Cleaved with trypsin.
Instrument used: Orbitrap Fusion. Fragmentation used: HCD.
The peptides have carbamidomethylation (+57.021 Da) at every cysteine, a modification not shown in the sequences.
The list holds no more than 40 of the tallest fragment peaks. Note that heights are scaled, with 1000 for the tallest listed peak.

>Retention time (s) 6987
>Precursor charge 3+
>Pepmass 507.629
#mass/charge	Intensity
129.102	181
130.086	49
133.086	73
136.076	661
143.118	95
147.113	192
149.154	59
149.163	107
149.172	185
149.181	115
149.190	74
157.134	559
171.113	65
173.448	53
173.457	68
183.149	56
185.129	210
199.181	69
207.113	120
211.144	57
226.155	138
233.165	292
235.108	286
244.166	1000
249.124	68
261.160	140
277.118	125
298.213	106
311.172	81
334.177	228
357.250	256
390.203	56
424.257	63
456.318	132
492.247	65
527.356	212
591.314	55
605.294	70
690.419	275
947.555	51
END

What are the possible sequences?
AILFESGIYAVLPK
Confidence: almost certain, 99%

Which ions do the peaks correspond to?
129.102 → y1-H2O
130.086 → y1-NH3
136.076 → Y immonium
143.118 → int GI-CO
147.113 → y1
157.134 → a2
171.113 → int GI
183.149 → int LP-CO
185.129 → b2
207.113 → int YA-CO
211.144 → int LP
226.155 → y2-H2O
233.165 → int LF-CO
235.108 → int YA
244.166 → y2
249.124 → int FE-CO
261.160 → int LF
277.118 → int FE
298.213 → b3
334.177 → int GIY
357.250 → y3
390.203 → int LFE
456.318 → y4
527.356 → y5
690.419 → y6
947.555 → y9

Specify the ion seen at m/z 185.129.
At m/z 185.129 the ion is b2, which denotes the first 2 residues (AI), charge 1+.

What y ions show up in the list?
y1, y2, y3, y4, y5, y6 and y9.